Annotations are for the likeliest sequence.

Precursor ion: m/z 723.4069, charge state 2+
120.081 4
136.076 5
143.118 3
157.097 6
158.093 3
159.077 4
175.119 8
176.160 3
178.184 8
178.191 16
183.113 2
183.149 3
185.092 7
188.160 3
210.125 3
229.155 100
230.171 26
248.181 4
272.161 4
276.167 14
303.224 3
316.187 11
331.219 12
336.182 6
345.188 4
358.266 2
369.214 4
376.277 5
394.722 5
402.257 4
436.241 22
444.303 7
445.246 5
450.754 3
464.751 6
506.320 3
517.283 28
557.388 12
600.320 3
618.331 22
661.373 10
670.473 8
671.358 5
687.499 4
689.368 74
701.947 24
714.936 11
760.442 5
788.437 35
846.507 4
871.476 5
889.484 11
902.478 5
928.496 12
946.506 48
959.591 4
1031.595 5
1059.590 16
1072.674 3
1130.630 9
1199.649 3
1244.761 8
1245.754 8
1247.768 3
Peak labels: y2 +PL at 229.155, y3 +S at 316.187, b1 +[TMT6plex]-T at 331.219, b2 +A at 402.257, b3 +D at 517.283, b4 +T at 618.331, b5 +A at 689.368, b6 +V at 788.437, b7 +T at 889.484, b8 +G at 946.506, b9 +L at 1059.590, b10 +A at 1130.630, y4-18 at 369.214, b4-18 at 600.320, b5-18 at 671.358, b7-18 at 871.476, b8-18 at 928.496, b11-18 at 1199.649, a1 at 303.224, a5 at 661.373, a6 at 760.442, a9 at 1031.595, SP-28 internal at 157.097, TG internal at 159.077, SP internal at 185.092, TAV internal at 272.161, tag ion at 230.171
Ranked matches:
* [TMT6plex]-TADTAVTGLASPL (high)
Theoretical neutral mass: 1444.7976 Da
Precursor error: +1.1 ppm
Bond coverage: 11 of 12
Measured neutral mass: 1444.799 Da

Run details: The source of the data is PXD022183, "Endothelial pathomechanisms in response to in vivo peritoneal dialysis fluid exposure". The sample is from Homo sapiens. Proteolysis: trypsin. Mass spectrometer Q Exactive, fragmentation HCD.